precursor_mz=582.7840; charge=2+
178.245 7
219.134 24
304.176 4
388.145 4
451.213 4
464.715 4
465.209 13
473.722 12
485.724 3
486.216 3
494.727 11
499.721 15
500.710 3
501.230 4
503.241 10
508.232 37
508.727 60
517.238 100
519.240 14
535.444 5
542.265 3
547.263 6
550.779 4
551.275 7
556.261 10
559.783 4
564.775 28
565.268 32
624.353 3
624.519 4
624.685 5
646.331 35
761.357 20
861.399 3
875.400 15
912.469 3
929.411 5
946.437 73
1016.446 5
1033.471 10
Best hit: FRQDVDNASL
Confidence: 99%
Intensity explained: 73% | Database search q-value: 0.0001 | From protein: Vimentin (VIM, P08670) | Protein positions: 206-215 | Species: Homo sapiens | Residues the ladder does not order: F1-R2, Q3-D4
Assigned peaks: 517.238 (b9^2), 946.437 (b8), 508.727 (b9-17^2), 508.232 (b9-18^2), 646.331 (b5), 219.134 (y2), 761.357 (b6), 875.400 (b7), 519.240 (y5), 465.209 (b8-17^2), 473.722 (b8^2), 1033.471 (b9), 547.263 (b4), 1016.446 (b9-17), 929.411 (b8-17), 304.176 (b2), 388.145 (internal DNAS), 464.715 (b8-18^2), 501.230 (y5-18), 861.399 (y8)

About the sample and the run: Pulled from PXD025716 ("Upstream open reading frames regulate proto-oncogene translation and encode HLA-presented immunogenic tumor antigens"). This sample is of Homo sapiens origin. The peptides went into the measurement without being digested by a protease. Fragmentation type: CID.